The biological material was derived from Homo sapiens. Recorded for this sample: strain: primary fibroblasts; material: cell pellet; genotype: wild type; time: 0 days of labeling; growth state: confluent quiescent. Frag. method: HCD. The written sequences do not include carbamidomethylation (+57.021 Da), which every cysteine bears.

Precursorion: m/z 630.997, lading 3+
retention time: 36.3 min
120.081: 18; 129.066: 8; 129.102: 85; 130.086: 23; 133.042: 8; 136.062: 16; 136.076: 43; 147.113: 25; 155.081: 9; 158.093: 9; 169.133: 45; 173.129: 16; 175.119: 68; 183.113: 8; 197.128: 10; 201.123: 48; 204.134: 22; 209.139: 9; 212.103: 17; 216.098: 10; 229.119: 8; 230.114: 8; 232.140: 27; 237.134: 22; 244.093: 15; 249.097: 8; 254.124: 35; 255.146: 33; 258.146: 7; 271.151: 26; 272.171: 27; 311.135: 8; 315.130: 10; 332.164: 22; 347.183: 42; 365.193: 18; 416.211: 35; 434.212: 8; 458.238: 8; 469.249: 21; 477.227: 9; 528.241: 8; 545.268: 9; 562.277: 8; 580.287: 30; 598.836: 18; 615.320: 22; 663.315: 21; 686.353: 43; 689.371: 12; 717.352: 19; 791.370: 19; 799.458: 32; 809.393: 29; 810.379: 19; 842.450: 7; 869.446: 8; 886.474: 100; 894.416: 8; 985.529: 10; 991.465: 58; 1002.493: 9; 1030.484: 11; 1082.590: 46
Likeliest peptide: HVQSQTQPVSLANTQPR
Chance of being right: 99%
Other possibilities: none in contention
Modified residues: none
Backbone bonds with an ion: 10 of 16
From protein: Zyxin (ZYX, Q15942)
Residues: 237-253
Organism: Homo sapiens
Measured neutral mass: 1889.969 Da
Order not fixed by the main ion series: H1-V2, S4-Q5, T6-Q7, S10-L11, N13-Q15
Peak labels: 158.09 is y1-NH3, 169.13 is internal PV-CO, 173.13 is internal SL-CO, 175.12 is y1, 183.11 is internal SL-H2O, 197.13 is internal PV, 201.12 is internal SL, 209.14 is a2, 212.10 is internal QT-H2O, 216.10 is internal QS, 230.11 is internal QT, 237.13 is b2, 255.15 is y2-NH3, 272.17 is y2, 332.16 is b6-H2O²⁺, 347.18 is b3-H2O, 365.19 is b3, 434.21 is b4-H2O, 562.28 is b5-H2O, 580.29 is b5, 615.32 is y5, 663.32 is b6-H2O, 686.35 is y6, 791.37 is b7-H2O, 809.39 is b7, 869.45 is y8-NH3, 886.47 is y8, 985.53 is y9, 1082.59 is y10